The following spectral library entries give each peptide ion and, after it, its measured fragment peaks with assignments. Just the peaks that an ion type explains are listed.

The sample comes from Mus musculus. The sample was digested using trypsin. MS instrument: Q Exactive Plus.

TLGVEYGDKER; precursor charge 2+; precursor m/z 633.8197
[
	102.055;25 imm. E
	129.102;271 int GV-28
	136.075;25 imm. Y
	157.097;60 int GV
	175.118;153 y1
	187.144;1000 a2
	215.139;306 b2
	244.165;130 a3
	258.144;25 int KE
	272.160;341 b3
	286.140;34 int GVE
	304.162;69 y2
	343.234;85 a4
	371.227;29 b4
	432.256;188 y3
	526.752;32 y9^2
	604.304;212 y5
	767.366;296 y6
	878.395;80 y7-18
	896.407;426 y7
	995.469;82 y8
	1052.497;595 y9
]
Probability: 0.99

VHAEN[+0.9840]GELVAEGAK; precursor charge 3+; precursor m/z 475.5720
[
	102.055;331 imm. E
	110.072;210 imm. H
	129.102;1000 y1-18
	130.086;211 y1-17
	147.112;388 y1
	200.139;71 y2-18
	201.123;172 y2-17
	218.149;102 y2
	237.134;297 b2
	258.108;147 int AEG
	275.170;528 y3
	308.172;146 b3
	329.144;89 int AEGA
	404.215;233 y4
	437.212;112 b4
	552.243;124 b5
	574.319;674 y6
	609.260;229 b6
	687.404;216 y7
	710.307;122 a7
	720.291;47 b7-18
	738.302;743 b7
	851.387;264 b8
]
Probability: 0.99

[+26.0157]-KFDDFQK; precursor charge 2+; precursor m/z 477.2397
[
	84.045;201 imm. Q-17
	84.081;1000 imm. K-17
	101.071;181 imm. Q
	101.108;60 imm. K
	120.081;339 imm. F
	127.123;117 a1
	129.102;571 y1-18
	130.086;213 y1-17
	147.113;260 y1
	155.118;138 b1
	257.162;62 y2-18
	258.144;101 y2-17
	275.173;71 y2
	285.159;26 b2-17
	417.212;42 b3
	422.238;72 y3
	468.726;117 p-17^2
	515.213;208 b4-17
	532.239;182 b4
	537.264;34 y4
	634.286;33 y5-18
	651.314;35 a5
	662.281;86 b5-17
	679.308;114 b5
	790.337;41 b6-17
	799.364;57 y6
]
Probability: 0.90